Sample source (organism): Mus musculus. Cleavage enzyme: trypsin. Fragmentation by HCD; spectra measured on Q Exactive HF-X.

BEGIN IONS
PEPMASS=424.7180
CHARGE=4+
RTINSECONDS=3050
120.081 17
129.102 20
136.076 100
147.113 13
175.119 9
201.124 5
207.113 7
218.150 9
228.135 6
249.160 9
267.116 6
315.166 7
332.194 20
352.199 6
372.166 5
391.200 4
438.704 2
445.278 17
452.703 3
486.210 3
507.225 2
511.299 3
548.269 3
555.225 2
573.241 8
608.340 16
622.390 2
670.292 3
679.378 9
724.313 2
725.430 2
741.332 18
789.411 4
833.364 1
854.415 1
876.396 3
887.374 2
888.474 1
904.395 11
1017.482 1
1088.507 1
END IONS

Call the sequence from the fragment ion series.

The precursor sits at m/z 424.7180 with charge 4+, so the neutral mass is 1694.843 Da.

Series: y; read from: C-terminus; start: water plus a proton (19.018):
y1 147.113: +128.095 = K
y2 218.150: +71.037 = A
y3 332.194: +114.044 = N
y4 445.278: +113.084 = L/I
y5 608.340: +163.062 = Y
y6 679.378: +71.038 = A
Step from the final y ion to the whole peptide (MH+): 1016.47 = a stretch that the mass alone does not identify

For the b series, read from the N-terminus and start from a proton (1.007):
b? 372.166: +371.159 = a stretch that the mass alone does not identify
b? 486.210: +114.044 = N
b? 573.241: +87.031 = S
b? 670.292: +97.051 = P
b? 741.332: +71.040 = A
b? 904.395: +163.063 = Y
b? 1017.482: +113.087 = L/I

Partial sequence: <371.159>NSPAYLAYLNAK. Mass does not tell L from I, so L stands for either.

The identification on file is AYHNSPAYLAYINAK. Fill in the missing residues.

AYH accounts for the 371.159 gap (calc. 371.159).
Its calculated mass is 1694.842 Da, and the precursor gives 1694.843.

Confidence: confident, 99%
Fragment annotation: 147.11 y1; 218.15 y2; 332.19 y3; 445.28 y4; 608.34 y5; 679.38 y6; 372.17 b3; 486.21 b4; 573.24 b5; 670.29 b6; 741.33 b7; 904.40 b8; 452.70 b8 2+; 1017.48 b9; 129.10 y1-H2O; 201.12 y2-NH3; 315.17 y3-NH3; 887.37 b8-NH3; 207.11 a2; 876.40 a8; 228.14 int. IN; 391.20 int. YIN; 136.08 Y immonium